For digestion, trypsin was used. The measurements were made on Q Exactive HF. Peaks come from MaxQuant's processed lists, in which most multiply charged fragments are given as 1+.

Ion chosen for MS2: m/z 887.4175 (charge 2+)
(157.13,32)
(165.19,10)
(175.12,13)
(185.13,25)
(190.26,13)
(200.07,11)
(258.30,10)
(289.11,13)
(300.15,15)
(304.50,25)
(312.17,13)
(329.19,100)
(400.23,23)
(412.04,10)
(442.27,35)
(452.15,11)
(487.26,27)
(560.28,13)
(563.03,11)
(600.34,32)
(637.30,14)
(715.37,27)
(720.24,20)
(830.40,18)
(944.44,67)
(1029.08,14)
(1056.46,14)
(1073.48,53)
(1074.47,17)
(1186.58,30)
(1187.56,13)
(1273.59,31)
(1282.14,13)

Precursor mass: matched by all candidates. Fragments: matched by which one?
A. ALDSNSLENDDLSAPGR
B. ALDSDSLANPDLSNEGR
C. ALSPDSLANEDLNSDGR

Candidate A. How many b and y ions does each candidate match? 12 for A, 3 for B and 2 for C.

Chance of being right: 0.99
Fragment matches: a2 157.13; y1 175.12; b2 185.13; internal SNS 289.11; b3 300.15; y3-NH3 312.17; y3 329.19; y4 400.23; y5 487.26; y6 600.34; y12^2 637.30; y7 715.37; y10-NH3 1056.46; y10 1073.48; y11 1186.58; y12 1273.59